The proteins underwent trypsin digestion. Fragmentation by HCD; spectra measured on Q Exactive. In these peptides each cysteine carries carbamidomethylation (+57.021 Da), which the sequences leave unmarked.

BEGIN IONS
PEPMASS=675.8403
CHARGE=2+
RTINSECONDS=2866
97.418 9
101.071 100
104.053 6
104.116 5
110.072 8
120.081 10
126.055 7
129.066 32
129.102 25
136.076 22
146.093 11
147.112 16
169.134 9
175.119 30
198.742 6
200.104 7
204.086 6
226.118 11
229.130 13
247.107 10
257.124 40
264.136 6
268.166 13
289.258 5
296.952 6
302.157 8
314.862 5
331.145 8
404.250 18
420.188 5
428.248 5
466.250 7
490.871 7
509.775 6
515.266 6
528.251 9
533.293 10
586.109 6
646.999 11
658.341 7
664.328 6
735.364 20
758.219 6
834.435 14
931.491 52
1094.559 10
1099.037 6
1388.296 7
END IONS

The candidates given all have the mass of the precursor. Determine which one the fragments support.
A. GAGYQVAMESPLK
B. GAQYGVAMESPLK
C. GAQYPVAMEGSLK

Answer: C
In terms of matched b and y ions, the counts are 2 for A, 7 for B and 12 for C.

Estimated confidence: 99%
Assignments: a2 101.071; imm(M) 104.053; b2 129.066; y1-H2O 129.102; imm(Y) 136.076; y1 147.112; internal AQ 200.104; a3 229.130; b3 257.124; internal PVA 268.166; y4 404.250; b4 420.188; y9²⁺ 466.250; internal PVAME 528.251; y5 533.293; y6 664.328; y7 735.364; y8 834.435; y9 931.491; y10 1094.559